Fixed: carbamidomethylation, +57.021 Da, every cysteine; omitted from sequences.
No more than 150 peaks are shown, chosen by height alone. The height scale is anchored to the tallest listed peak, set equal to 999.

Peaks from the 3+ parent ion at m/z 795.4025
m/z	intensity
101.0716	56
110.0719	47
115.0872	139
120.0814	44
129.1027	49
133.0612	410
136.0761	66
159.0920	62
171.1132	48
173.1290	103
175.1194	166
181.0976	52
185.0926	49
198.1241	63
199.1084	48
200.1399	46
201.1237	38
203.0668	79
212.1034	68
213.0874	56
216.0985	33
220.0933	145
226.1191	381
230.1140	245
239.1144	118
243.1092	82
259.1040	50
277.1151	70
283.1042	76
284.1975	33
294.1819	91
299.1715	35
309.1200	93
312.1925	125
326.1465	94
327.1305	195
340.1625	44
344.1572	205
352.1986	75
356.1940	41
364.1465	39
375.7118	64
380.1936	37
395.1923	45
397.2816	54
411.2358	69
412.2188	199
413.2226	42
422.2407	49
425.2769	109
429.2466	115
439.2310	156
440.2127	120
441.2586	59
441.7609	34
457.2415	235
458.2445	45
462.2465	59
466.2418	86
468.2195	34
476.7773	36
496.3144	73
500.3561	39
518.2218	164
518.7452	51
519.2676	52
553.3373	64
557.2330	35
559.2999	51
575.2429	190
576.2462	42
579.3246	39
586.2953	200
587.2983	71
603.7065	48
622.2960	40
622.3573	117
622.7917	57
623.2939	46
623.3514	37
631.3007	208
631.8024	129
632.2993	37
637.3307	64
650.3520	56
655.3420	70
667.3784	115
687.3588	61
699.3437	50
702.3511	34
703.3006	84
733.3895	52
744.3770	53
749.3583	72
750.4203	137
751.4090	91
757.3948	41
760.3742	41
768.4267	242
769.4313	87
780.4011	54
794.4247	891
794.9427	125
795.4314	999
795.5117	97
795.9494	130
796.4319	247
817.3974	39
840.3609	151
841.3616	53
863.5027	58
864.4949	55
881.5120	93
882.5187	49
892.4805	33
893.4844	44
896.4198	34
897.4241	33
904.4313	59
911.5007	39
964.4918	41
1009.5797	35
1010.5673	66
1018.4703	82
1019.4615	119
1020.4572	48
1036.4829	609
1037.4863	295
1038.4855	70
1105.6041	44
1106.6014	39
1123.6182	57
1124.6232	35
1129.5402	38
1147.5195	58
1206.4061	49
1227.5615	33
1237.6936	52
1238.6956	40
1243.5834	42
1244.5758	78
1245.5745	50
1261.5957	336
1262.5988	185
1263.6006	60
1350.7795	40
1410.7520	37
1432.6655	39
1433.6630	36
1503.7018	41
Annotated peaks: 133.0612 -> y1; 220.0933 -> y2; 277.1151 -> y3; 364.1465 -> y4; 518.2218 -> y6; 575.2429 -> y7; 703.3006 -> y9; 840.3609 -> y10; 1036.4829 -> y12; 518.7452 -> y12 2+; 1261.5957 -> y14; 631.3007 -> y14 2+; 1432.6655 -> y16; 1503.7018 -> y17; 964.4918 -> y21 2+; 230.1140 -> b2; 344.1572 -> b3; 457.2415 -> b4; 655.3420 -> b6; 768.4267 -> b7; 881.5120 -> b8; 1123.6182 -> b11; 203.0668 -> y2-NH3; 259.1040 -> y3-H2O; 557.2330 -> y7-H2O; 1018.4703 -> y12-H2O; 1019.4615 -> y12-NH3; 1147.5195 -> y13-NH3; 1243.5834 -> y14-H2O; 1244.5758 -> y14-NH3; 622.2960 -> y14-H2O 2+; 622.7917 -> y14-NH3 2+; 212.1034 -> b2-H2O; 213.0874 -> b2-NH3; 326.1465 -> b3-H2O; 327.1305 -> b3-NH3; 439.2310 -> b4-H2O; 440.2127 -> b4-NH3; 637.3307 -> b6-H2O; 750.4203 -> b7-H2O; 863.5027 -> b8-H2O; 1105.6041 -> b11-H2O; 101.0716 -> a1; 429.2466 -> a4; 171.1132 -> int(PT-CO); 181.0976 -> int(PT-H2O); 198.1241 -> int(PQ-CO); 199.1084 -> int(PT); 216.0985 -> int(TN); 226.1191 -> int(PQ); 243.1092 -> int(AGN); 294.1819 -> int(IPT-H2O); 312.1925 -> int(IPT); 340.1625 -> int(NPQ); 356.1940 -> int(IAGN); 422.2407 -> int(PQPV); 425.2769 -> int(IPTL); 462.2465 -> int(QPVH); 496.3144 -> int(PTLIA); 519.2676 -> int(PVHGAG); 553.3373 -> int(PTLIAG); 559.2999 -> int(PQPVH); 110.0719 -> imm H; 458.2445 -> b4 iso1; 576.2462 -> y7 iso1; 623.2939 -> y14-NH3 2+ iso1; 631.8024 -> y14 2+ iso1; 632.2993 -> y14 2+ iso2; 769.4313 -> b7 iso1; 841.3616 -> y10 iso1; 882.5187 -> b8 iso1; 1020.4572 -> y12-NH3 iso1; 1037.4863 -> y12 iso1; 1038.4855 -> y12 iso2; 1106.6014 -> b11-H2O iso1; 1124.6232 -> b11 iso1; 1245.5745 -> y14-NH3 iso1; 1262.5988 -> y14 iso1; 1263.6006 -> y14 iso2; 1433.6630 -> y16 iso1
Proposed peptide: QTNIPTLIAGNPQPVHGAGPGSGSN (0.99)
Formula: C101H162N32O35
Monoisotopic mass: 2383.1880 Da
Protein: Cleavage stimulation factor subunit 2 (CSTF2, P33240)
Protein's organism: Homo sapiens

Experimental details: Sample species: Homo sapiens. Triton X-100/TBS protein extraction, ProteoMiner low-abundance protein enrichment, tryptic digestion, peptide fractionation; LC-MS/MS on Q Exactive HF with PRM verification. Experimental condition: material: bladder tissue; method: LC-MS/MS, Q Exactive HF. Fragmentation technique: HCD.